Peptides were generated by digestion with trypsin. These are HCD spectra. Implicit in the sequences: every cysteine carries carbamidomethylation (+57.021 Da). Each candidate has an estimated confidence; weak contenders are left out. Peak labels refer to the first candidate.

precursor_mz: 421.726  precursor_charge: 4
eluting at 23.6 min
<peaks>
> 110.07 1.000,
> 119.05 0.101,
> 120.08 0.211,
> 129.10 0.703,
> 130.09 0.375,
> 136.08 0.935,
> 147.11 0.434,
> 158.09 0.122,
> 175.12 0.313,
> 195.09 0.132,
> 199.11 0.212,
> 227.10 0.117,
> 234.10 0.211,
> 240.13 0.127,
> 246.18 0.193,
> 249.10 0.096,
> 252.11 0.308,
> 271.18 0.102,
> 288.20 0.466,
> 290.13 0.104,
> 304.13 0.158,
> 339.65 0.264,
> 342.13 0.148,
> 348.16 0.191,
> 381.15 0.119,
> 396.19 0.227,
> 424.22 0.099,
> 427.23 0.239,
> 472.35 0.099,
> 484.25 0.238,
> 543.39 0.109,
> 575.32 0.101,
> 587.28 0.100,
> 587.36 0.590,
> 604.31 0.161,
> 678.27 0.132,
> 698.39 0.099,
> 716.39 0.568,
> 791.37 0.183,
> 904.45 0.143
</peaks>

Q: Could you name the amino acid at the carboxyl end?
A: It is arginine (R).

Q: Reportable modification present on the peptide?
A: Negative.

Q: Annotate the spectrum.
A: 175.12 (y1); 288.20 (y2); 587.36 (y5); 716.39 (y6); 427.23 (y7^2); 484.25 (y9^2); 604.31 (b5); 158.09 (y1-NH3); 271.18 (y2-NH3); 698.39 (y6-H2O); 240.13 (b2-NH3); 424.22 (b4-NH3); 587.28 (b5-NH3); 195.09 (int. GH); 252.11 (int. GGH); 348.16 (int. PSY); 381.15 (int. GGHE); 110.07 (imm(H)); 136.08 (imm(Y))

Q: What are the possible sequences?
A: KQPSYIGGHEGLELR
Conf.: 99%

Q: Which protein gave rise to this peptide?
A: Chromodomain-helicase-DNA-binding protein 1 (CHD1, O14646), residues 468 to 482.

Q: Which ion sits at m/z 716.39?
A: m/z 716.39 is identified as y6, representing the last 6 residues (EGLELR), charge 1+.